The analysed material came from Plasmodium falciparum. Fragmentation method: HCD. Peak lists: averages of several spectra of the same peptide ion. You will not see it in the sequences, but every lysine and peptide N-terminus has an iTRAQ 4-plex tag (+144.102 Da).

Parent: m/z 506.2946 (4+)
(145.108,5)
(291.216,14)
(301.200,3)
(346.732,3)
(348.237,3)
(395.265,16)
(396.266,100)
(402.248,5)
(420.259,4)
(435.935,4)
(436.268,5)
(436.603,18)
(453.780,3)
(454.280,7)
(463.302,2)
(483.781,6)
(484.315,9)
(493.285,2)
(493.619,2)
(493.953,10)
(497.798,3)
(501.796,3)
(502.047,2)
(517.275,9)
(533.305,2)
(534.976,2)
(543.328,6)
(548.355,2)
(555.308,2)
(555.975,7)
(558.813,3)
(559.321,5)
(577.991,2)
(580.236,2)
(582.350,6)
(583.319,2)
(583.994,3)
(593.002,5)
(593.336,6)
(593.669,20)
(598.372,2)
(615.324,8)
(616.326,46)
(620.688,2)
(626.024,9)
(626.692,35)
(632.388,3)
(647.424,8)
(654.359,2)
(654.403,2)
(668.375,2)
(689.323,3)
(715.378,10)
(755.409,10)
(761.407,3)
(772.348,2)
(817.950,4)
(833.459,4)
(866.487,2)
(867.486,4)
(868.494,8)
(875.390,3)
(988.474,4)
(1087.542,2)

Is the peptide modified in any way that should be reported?
The answer is no.

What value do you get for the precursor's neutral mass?
Applying (m/z − 1.00728) × 4 yields 2021.149 Da.

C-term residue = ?
That is lysine (K).

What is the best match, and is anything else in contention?
VLGEGDKEDVKEK
Certainty: 0.99

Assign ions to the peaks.
- 145.108: cleaved tag
- 291.216: y1
- 346.732: y3²⁺
- 396.266: y4²⁺
- 402.248: y2-H2O
- 420.259: y2
- 436.603: y7³⁺
- 453.780: y5²⁺
- 493.953: y9³⁺
- 501.796: p-H2O⁴⁺
- 502.047: p-H2O⁴⁺ M+1
- 517.275: int DKE
- 534.976: b11³⁺
- 543.328: b4
- 555.975: y11³⁺
- 558.813: b8²⁺
- 577.991: b12³⁺
- 593.669: y12³⁺
- 616.326: b9²⁺
- 654.403: y7²⁺
- 715.378: b6
- 833.459: y11²⁺
- 866.487: b12²⁺

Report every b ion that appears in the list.
b4, b6, b8, b9, b11 and b12.

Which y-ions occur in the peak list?
y1, y2, y3, y4, y5, y7, y9, y11 and y12.

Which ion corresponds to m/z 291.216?
Ion: y1. m/z: 291.216. Corresponds to the last residue (K), charge 1+.